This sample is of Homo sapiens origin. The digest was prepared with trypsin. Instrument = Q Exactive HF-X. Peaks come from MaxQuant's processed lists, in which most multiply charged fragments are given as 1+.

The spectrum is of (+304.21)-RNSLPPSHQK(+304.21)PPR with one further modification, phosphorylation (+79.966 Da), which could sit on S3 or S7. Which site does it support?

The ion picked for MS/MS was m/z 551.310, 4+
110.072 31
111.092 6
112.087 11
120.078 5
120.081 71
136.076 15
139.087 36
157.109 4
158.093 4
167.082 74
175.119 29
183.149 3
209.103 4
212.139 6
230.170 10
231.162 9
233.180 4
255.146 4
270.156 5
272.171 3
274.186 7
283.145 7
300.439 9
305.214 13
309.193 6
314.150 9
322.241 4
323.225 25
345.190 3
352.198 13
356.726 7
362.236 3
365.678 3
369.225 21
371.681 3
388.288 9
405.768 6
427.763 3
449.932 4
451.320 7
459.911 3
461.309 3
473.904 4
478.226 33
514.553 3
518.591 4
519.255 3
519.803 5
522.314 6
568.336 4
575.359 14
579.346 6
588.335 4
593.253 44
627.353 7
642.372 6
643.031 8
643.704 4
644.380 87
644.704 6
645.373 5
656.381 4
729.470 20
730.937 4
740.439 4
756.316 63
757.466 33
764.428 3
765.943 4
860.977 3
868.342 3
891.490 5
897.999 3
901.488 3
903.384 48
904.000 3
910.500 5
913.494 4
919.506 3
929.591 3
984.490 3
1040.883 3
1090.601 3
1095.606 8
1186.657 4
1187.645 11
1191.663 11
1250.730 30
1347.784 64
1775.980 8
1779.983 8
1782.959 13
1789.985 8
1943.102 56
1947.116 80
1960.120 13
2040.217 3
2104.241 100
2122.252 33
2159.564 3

The ions y9+++ at 449.932, y8 at 1250.730 and y9 at 1347.784 fit S3 and not S7. Answer: S3 ((+304.21)-RNS(+79.97)LPPSHQK(+304.21)PPR).

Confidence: 0.99
Identified fragments: 110.07 is Imm-H | 112.09 is Imm-R-NH3 | 157.11 is y1-H2O | 158.09 is y1-NH3 | 175.12 is y1 | 231.16 is b1++ | 255.15 is y2-NH3 | 272.17 is y2 | 305.21 is whole tag | 352.20 is y3-NH3 | 369.23 is y3 | 371.68 is b3++ | 427.76 is b5-H3PO4++ | 449.93 is y9+++ | 519.80 is b7-H3PO4++ | 568.34 is y7-H2O++ | 575.36 is b2 | 588.34 is b8-H3PO4++ | 644.38 is b3-H3PO4 | 730.94 is y10++ | 757.47 is b4-H3PO4 | 929.59 is y5 | 1250.73 is y8 | 1347.78 is y9